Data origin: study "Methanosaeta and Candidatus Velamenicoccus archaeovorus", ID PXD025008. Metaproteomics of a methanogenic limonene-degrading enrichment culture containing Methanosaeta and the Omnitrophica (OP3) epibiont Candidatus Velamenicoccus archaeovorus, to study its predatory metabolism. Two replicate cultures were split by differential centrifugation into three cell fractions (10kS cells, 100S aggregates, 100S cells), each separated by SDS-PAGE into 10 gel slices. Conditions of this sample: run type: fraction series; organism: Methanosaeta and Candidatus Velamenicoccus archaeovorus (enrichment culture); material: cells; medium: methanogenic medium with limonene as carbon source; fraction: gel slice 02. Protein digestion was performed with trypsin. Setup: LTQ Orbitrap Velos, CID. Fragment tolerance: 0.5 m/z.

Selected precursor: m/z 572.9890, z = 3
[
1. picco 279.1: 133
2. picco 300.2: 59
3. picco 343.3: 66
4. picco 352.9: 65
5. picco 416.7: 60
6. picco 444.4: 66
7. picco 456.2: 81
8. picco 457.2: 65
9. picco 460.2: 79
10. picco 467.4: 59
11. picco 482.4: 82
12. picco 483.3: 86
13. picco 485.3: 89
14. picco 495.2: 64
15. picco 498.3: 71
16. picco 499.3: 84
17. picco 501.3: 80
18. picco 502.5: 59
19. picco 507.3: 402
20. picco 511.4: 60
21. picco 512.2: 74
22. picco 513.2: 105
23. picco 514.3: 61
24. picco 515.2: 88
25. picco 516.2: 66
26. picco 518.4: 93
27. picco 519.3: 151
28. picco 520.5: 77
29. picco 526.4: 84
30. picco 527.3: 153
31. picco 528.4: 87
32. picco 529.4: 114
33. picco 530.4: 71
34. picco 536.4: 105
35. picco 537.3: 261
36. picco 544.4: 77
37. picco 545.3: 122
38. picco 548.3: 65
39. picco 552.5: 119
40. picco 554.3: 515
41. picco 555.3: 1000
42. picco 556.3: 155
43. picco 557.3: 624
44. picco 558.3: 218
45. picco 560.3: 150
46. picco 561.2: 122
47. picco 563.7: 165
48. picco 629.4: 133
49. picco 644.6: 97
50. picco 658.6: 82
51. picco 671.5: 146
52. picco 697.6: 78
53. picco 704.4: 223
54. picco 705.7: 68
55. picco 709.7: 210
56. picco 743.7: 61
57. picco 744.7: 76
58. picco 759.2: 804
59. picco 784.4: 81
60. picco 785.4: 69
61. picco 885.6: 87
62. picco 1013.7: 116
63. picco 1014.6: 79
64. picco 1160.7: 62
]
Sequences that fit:
1. SLVEELLTKFPVGER (0.99)
Theoretical neutral mass: 1715.9458 Da; Cleavages seen: 8 of 14; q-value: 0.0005; Order not fixed by the main ion series: S1-L2, E4-L6, V12-R15
Interpreted peaks:
mz,ion
279.1,y5++
300.2,b3
343.3,y3-H2O
352.9,y6++
416.7,y7++
460.2,y4
467.4,y8++
498.3,b9-H2O++
507.3,b9++
557.3,y5
629.4,b11++
671.5,b6
704.4,y6
709.7,y12++
759.2,y13++
784.4,b7
885.6,b8
1013.7,b9
1014.6,b9 iso1
1160.7,b10